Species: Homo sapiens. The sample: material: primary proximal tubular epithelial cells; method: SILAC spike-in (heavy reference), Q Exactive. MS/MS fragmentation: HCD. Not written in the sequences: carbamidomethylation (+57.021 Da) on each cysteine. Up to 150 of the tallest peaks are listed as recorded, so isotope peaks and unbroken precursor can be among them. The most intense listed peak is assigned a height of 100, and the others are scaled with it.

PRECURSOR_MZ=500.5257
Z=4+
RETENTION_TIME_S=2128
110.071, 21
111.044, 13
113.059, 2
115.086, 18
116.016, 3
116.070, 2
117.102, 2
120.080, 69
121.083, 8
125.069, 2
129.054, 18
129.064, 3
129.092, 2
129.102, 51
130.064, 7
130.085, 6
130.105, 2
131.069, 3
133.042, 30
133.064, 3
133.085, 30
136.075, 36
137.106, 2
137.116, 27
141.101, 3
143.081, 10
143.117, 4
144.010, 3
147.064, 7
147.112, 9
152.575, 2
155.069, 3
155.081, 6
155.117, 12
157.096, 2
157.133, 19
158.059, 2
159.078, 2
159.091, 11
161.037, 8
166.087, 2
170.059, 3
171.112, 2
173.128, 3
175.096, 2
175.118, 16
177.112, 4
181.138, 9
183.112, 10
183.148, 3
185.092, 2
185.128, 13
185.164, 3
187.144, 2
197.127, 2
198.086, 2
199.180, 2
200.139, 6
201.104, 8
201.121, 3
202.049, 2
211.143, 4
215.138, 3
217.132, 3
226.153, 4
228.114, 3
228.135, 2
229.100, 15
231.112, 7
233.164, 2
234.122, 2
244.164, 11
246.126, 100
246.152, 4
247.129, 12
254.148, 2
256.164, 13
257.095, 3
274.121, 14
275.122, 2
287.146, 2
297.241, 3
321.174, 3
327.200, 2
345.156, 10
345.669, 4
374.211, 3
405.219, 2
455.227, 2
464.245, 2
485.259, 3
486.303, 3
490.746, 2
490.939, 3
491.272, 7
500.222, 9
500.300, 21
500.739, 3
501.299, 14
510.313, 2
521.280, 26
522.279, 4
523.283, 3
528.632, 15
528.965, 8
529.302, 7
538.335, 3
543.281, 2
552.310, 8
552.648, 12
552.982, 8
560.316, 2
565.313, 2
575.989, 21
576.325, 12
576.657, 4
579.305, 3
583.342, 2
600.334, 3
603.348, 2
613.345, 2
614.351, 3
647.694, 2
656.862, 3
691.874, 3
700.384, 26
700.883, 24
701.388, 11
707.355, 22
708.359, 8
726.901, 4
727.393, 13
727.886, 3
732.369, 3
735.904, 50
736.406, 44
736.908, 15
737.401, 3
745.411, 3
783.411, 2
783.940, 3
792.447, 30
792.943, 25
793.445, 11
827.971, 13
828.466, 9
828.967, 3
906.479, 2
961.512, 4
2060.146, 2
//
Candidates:
  CLAALASLRHAKWFQAR (0.99)
PTMs: only the fixed ones; Calculated monoisotopic mass: 1998.0734 Da; Error: +0.1 ppm; Matched intensity: 63%; Backbone bonds with an ion: 13 of 16; Measured neutral mass: 1998.074 Da
Annotated peaks:
ion	m/z
H immonium	110.07
int(AA-CO)	115.09
F immonium	120.08
F immonium iso1	121.08
a1	133.04
int(AA)	143.08
int(LA-CO)	157.13
W immonium	159.09
int(SL-CO)	173.13
y1	175.12
int(SL-H2O)	183.11
int(LA)	185.13
int(AK)	200.14
int(SL)	201.12
a2	246.13
y2	246.15
a2 iso1	247.13
int(LAA)	256.16
b2	274.12
b2 iso1	275.12
int(AALA)	327.20
b3	345.16
y5-NH3^2	345.67
y3	374.21
y12^3	490.94
y4	521.28
y4 iso1	522.28
y4 iso2	523.28
y13^3	528.63
y13^3 iso1	528.97
y13^3 iso2	529.30
y14^3	552.31
y14^3 iso1	552.65
y14^3 iso2	552.98
y15^3	575.99
y15^3 iso1	576.33
y15^3 iso2	576.66
y9^2	600.33
y10^2	656.86
y11-NH3^2	691.87
y11^2	700.38
y11^2 iso1	700.88
y11^2 iso2	701.39
y5	707.36
y5 iso1	708.36
y12-H2O^2	726.90
y12-NH3^2	727.39
y12^2	735.90
y12^2 iso1	736.41
y12^2 iso2	736.91
y13-NH3^2	783.94
y13^2	792.45
y13^2 iso1	792.94
y13^2 iso2	793.45
y14^2	827.97
y14^2 iso1	828.47
y14^2 iso2	828.97
y7	906.48